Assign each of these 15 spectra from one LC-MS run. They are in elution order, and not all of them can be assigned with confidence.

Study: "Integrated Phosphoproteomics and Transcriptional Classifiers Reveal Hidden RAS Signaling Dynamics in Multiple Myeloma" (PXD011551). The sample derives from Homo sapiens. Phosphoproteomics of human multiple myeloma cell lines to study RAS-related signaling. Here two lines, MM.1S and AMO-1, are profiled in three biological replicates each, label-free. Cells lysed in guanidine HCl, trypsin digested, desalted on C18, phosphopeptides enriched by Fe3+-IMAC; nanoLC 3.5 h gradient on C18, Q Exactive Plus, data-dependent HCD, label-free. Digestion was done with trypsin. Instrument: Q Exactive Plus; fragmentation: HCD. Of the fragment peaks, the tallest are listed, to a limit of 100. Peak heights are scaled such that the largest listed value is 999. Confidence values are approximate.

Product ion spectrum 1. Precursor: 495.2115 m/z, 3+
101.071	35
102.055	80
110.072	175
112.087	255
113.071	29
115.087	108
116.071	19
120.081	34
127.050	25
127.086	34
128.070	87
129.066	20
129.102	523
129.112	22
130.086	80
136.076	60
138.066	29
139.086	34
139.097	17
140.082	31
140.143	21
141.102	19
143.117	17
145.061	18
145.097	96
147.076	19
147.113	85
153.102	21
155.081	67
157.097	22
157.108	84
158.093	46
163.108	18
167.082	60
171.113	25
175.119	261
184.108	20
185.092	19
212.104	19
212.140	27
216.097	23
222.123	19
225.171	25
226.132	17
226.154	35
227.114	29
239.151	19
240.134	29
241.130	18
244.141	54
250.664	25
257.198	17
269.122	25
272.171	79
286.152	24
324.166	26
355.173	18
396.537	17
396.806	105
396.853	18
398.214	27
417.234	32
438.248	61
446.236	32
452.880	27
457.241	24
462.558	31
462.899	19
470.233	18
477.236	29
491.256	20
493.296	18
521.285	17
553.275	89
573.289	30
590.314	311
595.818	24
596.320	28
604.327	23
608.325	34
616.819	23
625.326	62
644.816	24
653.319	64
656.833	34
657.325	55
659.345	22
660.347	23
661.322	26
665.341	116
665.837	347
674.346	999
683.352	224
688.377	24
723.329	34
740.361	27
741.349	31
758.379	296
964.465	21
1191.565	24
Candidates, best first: no confident match

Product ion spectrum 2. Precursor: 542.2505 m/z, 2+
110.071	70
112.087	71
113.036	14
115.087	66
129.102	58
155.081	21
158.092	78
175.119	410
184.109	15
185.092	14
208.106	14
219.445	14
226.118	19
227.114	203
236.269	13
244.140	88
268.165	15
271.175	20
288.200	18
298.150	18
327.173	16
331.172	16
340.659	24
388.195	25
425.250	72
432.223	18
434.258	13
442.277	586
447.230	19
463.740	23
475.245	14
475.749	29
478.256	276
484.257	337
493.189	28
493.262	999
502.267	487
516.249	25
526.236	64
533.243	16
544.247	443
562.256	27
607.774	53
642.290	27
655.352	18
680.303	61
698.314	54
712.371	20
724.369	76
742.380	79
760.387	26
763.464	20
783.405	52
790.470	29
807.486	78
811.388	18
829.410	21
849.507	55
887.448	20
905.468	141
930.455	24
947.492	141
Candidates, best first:
#1 SRSGSS(+79.97)PGLR (85%)
Marked peaks:
| m/z | ion |
|---|---|
| 112.09 | R-17 immonium |
| 155.08 | PG internal |
| 158.09 | y1-17 |
| 175.12 | y1 |
| 227.11 | b2-17 |
| 244.14 | b2 |
| 268.17 | PGL internal |
| 271.18 | y2-17 |
| 288.20 | y2 |
| 331.17 | b3 |
| 388.20 | b4 |
| 425.25 | y4-17 |
| 442.28 | y4 |
| 493.26 | prec-98^2 |
| 533.24 | prec-18^2 |
| 544.25 | b6-98 |
| 655.35 | y7-98 |
| 698.31 | b8-98 |
| 742.38 | y8-98 |

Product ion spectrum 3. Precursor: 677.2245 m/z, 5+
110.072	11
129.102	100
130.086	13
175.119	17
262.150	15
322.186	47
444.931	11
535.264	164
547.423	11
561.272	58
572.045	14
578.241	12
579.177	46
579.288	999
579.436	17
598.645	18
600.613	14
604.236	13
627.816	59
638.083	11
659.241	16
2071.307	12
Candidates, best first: no peptide assigned

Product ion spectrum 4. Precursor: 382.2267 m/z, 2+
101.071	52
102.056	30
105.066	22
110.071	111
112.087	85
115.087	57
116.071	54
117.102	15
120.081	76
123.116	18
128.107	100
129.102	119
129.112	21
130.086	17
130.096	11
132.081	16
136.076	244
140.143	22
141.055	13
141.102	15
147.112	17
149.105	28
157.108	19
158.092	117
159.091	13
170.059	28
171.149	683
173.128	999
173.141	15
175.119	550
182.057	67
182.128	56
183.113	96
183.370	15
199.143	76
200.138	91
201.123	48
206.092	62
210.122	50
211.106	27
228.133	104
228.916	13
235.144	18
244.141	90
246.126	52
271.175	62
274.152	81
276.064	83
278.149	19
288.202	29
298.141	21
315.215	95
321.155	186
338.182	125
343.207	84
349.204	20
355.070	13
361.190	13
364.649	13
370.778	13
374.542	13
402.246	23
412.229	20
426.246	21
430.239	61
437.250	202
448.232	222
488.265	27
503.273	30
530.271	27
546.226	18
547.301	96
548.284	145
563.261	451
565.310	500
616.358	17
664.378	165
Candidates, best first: no peptide assigned

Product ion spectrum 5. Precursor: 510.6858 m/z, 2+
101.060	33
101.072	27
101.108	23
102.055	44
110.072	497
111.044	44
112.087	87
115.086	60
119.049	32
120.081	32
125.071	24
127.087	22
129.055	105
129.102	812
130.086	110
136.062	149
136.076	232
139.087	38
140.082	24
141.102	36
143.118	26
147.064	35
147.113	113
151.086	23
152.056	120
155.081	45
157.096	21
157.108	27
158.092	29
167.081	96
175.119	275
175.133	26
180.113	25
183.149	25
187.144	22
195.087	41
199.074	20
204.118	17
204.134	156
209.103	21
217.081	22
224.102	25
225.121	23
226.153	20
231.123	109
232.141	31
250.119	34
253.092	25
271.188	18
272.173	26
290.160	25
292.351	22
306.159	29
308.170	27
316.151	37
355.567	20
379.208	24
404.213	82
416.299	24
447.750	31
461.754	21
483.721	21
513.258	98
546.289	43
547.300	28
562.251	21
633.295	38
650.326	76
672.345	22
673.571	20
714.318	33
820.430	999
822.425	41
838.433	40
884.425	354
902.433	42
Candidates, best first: none found

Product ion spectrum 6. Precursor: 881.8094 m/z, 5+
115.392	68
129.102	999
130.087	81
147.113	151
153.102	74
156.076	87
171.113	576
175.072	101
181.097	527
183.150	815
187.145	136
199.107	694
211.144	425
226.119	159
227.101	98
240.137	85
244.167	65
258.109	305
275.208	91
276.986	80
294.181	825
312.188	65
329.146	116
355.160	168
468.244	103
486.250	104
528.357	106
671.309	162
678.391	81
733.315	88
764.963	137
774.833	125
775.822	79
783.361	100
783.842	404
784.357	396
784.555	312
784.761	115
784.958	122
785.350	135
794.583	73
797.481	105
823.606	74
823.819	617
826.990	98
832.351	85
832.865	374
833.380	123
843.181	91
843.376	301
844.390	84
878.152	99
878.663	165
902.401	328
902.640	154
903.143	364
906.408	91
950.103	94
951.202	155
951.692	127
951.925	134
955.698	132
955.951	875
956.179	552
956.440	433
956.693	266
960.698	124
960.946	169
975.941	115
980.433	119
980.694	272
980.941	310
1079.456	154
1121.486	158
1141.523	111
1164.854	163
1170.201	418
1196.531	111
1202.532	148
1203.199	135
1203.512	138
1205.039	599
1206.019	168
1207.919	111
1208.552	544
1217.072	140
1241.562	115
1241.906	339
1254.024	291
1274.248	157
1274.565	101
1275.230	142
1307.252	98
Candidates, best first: no confident match

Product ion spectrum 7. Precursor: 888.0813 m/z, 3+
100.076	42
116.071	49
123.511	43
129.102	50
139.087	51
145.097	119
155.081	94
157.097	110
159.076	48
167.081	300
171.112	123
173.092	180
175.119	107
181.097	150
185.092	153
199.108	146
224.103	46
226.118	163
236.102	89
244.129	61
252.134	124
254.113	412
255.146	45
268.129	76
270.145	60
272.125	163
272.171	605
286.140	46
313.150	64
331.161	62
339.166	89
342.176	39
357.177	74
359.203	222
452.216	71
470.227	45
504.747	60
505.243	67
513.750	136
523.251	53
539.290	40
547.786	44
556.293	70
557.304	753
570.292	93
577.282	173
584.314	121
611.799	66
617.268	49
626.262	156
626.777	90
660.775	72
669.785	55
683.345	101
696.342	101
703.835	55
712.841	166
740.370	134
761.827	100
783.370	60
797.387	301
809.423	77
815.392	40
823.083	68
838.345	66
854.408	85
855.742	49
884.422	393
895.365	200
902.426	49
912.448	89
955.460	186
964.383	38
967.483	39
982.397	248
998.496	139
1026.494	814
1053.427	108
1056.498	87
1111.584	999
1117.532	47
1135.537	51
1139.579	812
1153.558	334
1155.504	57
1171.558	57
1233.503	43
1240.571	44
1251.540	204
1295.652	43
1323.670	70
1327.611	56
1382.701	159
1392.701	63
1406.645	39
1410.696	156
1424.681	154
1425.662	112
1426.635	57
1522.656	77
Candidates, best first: unassigned

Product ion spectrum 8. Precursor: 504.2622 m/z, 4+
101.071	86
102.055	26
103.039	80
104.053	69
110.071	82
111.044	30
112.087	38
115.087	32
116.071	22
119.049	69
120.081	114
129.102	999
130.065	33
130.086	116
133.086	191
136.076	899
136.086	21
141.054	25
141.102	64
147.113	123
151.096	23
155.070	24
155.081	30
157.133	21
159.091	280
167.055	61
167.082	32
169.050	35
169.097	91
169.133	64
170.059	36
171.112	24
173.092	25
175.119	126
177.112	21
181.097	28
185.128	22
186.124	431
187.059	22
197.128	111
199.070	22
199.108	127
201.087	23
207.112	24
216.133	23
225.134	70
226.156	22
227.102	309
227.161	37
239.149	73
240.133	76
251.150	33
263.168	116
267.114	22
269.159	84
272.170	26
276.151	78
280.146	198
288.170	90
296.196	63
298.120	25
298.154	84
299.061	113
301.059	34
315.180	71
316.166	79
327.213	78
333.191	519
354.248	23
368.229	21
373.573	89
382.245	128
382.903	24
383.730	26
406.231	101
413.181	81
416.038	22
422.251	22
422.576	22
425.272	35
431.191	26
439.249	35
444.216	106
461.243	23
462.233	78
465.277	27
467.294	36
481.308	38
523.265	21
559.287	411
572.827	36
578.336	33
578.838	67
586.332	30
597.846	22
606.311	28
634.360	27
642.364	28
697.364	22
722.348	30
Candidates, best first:
#1 GKT(+79.97)LVQKKPTMYPEWK (65%)
#2 GKTLVQKKPT(+79.97)MYPEWK (35%)
The site of the modification is ambiguous.
Marked peaks, assuming the first:
| m/z | ion |
|---|---|
| 101.07 | Q immonium |
| 102.06 | E immonium |
| 104.05 | M immonium |
| 129.10 | y1-18 |
| 130.09 | y1-17 |
| 136.08 | Y immonium |
| 147.11 | y1 |
| 159.09 | W immonium |
| 169.10 | b2-17 |
| 171.11 | PT-28 internal |
| 181.10 | PT-18 internal |
| 186.12 | b2 |
| 199.11 | PT internal |
| 226.16 | KP internal |
| 227.10 | PE internal |
| 269.16 | b3-98 |
| 280.15 | y4^2 |
| 315.18 | y2-18 |
| 316.17 | y2-17 |
| 333.19 | y2 |
| 354.25 | KKP internal |
| 382.25 | b4-98 |
| 413.18 | PEW internal |
| 462.23 | y3 |
| 481.31 | b5-98 |
| 559.29 | y4 |
| 722.35 | y5 |

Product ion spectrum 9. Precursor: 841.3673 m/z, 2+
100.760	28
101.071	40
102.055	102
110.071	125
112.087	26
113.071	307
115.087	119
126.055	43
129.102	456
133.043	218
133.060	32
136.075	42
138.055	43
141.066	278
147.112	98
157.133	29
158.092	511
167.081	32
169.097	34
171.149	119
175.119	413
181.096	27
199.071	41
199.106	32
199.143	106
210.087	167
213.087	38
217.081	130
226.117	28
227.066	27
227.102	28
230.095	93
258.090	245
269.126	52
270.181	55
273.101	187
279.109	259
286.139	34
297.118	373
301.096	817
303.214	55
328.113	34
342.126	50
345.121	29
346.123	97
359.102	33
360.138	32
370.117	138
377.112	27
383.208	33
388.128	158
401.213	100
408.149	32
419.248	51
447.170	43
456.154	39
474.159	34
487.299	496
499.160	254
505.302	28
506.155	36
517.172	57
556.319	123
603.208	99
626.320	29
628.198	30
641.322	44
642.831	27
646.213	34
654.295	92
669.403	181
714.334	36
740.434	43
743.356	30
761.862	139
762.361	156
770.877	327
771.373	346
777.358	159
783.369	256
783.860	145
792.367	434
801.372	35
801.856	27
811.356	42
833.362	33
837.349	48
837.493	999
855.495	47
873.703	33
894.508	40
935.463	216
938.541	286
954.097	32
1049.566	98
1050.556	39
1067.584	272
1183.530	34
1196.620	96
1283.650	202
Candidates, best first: none found

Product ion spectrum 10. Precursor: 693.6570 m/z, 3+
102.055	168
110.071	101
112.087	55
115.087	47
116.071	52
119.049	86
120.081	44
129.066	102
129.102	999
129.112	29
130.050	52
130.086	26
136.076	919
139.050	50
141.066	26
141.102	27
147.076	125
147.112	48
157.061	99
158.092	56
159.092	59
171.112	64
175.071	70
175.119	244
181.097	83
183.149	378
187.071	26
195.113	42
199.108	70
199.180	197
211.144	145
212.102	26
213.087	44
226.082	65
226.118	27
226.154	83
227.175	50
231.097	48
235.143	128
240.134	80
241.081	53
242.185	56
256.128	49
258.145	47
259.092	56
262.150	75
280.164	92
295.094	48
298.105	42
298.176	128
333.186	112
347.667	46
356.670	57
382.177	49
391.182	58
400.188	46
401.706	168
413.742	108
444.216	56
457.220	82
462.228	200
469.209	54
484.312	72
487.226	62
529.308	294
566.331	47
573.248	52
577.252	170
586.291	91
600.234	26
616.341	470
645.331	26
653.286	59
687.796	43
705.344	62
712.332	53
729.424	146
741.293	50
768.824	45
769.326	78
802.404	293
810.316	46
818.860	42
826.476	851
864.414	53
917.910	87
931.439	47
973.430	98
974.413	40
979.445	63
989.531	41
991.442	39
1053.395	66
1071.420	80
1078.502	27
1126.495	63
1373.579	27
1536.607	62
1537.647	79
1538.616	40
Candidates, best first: no reliable match

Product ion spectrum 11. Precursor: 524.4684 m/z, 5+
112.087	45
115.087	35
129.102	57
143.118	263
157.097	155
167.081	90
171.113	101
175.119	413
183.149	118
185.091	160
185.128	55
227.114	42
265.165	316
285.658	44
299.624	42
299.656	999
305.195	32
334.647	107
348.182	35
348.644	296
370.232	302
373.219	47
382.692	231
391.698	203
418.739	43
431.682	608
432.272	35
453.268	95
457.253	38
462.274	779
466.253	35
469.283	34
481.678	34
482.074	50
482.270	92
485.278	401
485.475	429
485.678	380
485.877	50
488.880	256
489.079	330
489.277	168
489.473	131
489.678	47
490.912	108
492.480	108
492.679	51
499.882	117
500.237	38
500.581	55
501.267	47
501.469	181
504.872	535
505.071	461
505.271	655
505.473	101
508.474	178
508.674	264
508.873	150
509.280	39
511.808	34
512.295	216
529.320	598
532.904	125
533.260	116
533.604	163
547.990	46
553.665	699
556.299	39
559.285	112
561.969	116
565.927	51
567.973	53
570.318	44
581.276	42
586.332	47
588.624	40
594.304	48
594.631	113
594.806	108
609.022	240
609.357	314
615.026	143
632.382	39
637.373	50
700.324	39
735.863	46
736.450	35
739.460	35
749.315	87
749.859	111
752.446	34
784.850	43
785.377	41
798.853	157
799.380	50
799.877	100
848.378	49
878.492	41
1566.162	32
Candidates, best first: not identified

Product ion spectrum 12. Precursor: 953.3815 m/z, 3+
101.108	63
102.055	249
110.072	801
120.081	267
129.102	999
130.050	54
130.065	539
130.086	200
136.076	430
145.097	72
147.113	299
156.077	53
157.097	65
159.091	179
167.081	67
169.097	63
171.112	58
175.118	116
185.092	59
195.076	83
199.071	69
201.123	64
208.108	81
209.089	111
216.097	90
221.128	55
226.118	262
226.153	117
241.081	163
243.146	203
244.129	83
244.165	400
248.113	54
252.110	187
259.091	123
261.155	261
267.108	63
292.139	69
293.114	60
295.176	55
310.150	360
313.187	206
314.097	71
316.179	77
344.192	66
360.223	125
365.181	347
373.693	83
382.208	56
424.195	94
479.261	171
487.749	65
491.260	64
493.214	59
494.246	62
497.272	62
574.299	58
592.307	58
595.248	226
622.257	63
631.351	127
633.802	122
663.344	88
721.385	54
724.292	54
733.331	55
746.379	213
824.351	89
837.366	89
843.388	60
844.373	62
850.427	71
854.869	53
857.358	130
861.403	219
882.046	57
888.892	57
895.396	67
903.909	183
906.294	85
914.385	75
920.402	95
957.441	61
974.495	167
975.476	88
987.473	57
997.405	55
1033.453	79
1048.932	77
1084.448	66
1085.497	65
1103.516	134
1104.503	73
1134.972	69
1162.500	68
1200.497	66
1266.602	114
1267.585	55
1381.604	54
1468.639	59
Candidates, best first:
#1 KNTFTDWSDNDSDY(+79.97)EIDDQDLNK (55%)
#2 KNTFTDWS(+79.97)DNDSDYEIDDQDLNK (15%)
#3 KNTFTDWSDNDS(+79.97)DYEIDDQDLNK (10%)
The site of the modification is ambiguous.
Marked peaks, assuming the first:
| m/z | ion |
|---|---|
| 101.11 | a1 |
| 102.06 | E immonium |
| 120.08 | F immonium |
| 129.10 | y1-18 |
| 130.09 | y1-17 |
| 136.08 | Y immonium |
| 147.11 | y1 |
| 159.09 | W immonium |
| 226.12 | b2-17 |
| 243.15 | b2 |
| 244.13 | y2-17 |
| 261.16 | y2 |
| 344.19 | b3 |
| 424.20 | y7^2 |
| 491.26 | b4 |
| 574.30 | b5-18 |
| 592.31 | b5 |
| 724.29 | y11^2 |

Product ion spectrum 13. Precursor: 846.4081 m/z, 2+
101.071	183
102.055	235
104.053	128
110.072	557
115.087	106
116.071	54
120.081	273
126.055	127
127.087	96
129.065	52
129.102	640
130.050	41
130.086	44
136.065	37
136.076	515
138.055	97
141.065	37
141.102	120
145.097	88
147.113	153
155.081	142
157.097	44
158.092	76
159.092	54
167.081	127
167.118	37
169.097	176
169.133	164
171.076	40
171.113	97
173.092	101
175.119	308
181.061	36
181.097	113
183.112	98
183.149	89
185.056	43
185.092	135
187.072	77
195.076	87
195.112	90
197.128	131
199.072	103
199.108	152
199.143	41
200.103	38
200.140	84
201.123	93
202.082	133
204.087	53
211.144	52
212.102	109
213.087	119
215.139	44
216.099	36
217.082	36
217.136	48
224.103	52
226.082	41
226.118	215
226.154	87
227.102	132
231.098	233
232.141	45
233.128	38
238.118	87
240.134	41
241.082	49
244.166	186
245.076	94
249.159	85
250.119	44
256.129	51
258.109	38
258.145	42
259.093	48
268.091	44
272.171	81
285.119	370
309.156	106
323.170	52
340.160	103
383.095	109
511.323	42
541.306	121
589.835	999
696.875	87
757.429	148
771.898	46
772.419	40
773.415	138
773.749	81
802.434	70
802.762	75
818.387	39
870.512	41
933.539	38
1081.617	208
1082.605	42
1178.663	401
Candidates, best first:
#1 SNT(+79.97)MPPNLGNAGLLGR (75%)
Marked peaks:
| m/z | ion |
|---|---|
| 104.05 | M immonium |
| 158.09 | y1-17 |
| 175.12 | y1 |
| 185.06 | b2-17 |
| 202.08 | b2 |
| 232.14 | y2 |
| 285.12 | b3-98 |
| 309.16 | PPN internal |
| 383.10 | b3 |
| 541.31 | y11^2 |
| 589.84 | y12^2 |
| 696.88 | y14-98^2 |
| 757.43 | y8 |
| 870.51 | y9 |
| 1081.62 | y11 |
| 1178.66 | y12 |

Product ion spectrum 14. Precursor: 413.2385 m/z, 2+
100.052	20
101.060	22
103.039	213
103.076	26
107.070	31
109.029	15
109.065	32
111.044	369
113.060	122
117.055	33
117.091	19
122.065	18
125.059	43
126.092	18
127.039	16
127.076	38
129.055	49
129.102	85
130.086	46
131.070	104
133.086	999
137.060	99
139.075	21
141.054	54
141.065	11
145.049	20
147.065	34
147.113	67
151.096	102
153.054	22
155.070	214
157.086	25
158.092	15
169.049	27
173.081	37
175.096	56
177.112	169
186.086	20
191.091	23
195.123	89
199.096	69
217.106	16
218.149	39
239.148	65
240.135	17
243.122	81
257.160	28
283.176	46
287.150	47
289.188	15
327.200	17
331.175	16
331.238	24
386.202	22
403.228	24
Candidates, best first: not identified

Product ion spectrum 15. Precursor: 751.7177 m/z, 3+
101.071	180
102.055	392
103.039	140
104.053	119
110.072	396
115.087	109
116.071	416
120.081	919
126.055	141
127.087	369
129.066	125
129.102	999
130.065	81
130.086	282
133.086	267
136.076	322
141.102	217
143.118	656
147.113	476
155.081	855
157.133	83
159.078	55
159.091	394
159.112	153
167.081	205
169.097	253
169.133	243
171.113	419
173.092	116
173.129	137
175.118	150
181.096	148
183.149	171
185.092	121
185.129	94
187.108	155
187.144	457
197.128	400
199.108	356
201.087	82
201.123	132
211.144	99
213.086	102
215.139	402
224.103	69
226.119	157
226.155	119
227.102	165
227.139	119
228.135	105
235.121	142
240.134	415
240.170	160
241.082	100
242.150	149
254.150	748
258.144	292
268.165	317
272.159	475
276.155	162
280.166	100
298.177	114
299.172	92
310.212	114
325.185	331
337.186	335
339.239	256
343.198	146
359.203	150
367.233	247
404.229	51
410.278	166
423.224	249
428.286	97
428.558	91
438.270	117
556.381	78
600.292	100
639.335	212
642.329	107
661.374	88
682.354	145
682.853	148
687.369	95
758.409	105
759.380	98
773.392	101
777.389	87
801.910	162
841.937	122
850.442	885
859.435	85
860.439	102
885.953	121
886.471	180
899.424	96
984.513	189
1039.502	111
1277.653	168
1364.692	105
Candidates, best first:
#1 GLTLAPGLS(+79.97)PARPLFGSDFEK (98%)
Marked peaks:
| m/z | ion |
|---|---|
| 102.06 | E immonium |
| 120.08 | F immonium |
| 129.10 | y1-18 |
| 130.09 | y1-17 |
| 143.12 | a2 |
| 147.11 | y1 |
| 171.11 | b2 |
| 226.12 | APG internal |
| 254.15 | b3-18 |
| 258.14 | y2-18 |
| 268.17 | PGL internal |
| 272.16 | b3 |
| 276.16 | y2 |
| 367.23 | b4-18 |
| 423.22 | y3 |
| 438.27 | b5-18 |
| 682.35 | y12^2 |
| 682.85 | y12^2 13C |
| 801.91 | y15-98^2 |
| 850.44 | y16-98^2 |
| 885.95 | y17-98^2 |
| 899.42 | y16^2 |
| 1039.50 | y9 |